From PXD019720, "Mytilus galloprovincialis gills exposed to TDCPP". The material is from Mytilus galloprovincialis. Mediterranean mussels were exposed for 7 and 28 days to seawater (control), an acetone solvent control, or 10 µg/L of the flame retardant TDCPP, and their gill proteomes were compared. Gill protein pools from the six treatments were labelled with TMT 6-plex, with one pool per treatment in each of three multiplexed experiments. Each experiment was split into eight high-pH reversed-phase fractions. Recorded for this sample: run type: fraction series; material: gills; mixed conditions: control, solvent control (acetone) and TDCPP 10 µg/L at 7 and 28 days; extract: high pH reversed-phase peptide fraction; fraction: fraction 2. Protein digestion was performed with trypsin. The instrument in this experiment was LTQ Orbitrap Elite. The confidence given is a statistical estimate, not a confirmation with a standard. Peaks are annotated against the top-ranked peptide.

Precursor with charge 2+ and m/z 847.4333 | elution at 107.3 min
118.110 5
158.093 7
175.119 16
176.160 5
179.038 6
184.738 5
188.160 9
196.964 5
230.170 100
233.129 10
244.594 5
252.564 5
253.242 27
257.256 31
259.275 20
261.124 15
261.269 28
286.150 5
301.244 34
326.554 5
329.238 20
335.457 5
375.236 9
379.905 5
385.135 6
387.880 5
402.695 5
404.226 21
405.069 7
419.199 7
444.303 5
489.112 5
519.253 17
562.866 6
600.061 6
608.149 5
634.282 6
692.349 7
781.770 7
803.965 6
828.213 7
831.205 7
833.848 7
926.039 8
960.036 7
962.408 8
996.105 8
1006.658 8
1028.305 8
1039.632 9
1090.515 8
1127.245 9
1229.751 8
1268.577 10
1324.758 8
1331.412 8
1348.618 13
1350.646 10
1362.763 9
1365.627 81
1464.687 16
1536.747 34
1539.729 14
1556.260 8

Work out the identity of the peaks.
158.093 is y1-NH3 | 175.119 is y1 | 230.170 is intact tag | 286.150 is y3-NH3 | 301.244 is a1 | 329.238 is b1 | 404.226 is y4 | 519.253 is y5 | 634.282 is y6 | 1268.577 is y11 | 1365.627 is y12

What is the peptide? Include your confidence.
[TMT6plex]-VPYIQTEDDTGAR
Confidence: near certain, 99%

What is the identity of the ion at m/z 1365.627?
m/z 1365.627 is assigned as y12, that is, the last 12 residues (PYIQTEDDTGAR), charge 1+.

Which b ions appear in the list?
b1.

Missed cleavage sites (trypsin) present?
No.

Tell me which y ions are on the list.
y1, y4, y5, y6, y11 and y12.